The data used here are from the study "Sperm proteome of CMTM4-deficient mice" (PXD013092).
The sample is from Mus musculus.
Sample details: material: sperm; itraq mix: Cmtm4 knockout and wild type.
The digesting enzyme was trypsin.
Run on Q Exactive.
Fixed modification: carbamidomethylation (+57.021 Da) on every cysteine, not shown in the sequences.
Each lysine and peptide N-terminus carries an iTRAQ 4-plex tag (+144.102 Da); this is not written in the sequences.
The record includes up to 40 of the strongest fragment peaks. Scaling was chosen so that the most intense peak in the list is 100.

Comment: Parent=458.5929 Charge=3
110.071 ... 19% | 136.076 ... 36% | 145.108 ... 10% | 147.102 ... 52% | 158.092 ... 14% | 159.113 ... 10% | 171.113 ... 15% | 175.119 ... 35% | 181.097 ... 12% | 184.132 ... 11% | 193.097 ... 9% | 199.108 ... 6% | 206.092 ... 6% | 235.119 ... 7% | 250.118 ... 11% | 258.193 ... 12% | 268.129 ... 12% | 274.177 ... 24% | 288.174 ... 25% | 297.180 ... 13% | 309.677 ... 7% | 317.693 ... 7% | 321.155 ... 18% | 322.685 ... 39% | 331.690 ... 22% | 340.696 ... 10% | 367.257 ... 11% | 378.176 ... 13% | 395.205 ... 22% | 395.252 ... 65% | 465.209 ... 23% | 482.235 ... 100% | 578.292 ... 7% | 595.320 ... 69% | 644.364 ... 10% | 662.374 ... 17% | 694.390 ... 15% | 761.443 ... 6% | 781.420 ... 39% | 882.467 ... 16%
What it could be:
1) IHPTSVISGYR 0.99
Mods: only the fixed ones
Calculated monoisotopic mass: 1372.7585 Da
Mass error: -1.2 ppm
Matched intensity: 77%
Interpreted peaks: 175.12 = y1, 395.21 = y3, 482.24 = y4, 595.32 = y5, 694.39 = y6, 781.42 = y7, 882.47 = y8, 258.19 = b1, 395.25 = b2, 297.18 = b4++, 340.70 = b5++, 158.09 = y1-NH3, 321.16 = y2-NH3, 378.18 = y3-NH3, 465.21 = y4-NH3, 578.29 = y5-NH3, 288.17 = b4-H2O++, 662.37 = b5-H2O, 331.69 = b5-H2O++, 761.44 = b6-H2O, 367.26 = a2, 171.11 = int(PT-CO), 181.10 = int(PT-H2O), 199.11 = int(PT), 235.12 = int(HP), 110.07 = immonium H, 136.08 = immonium Y, 145.11 = cleaved tag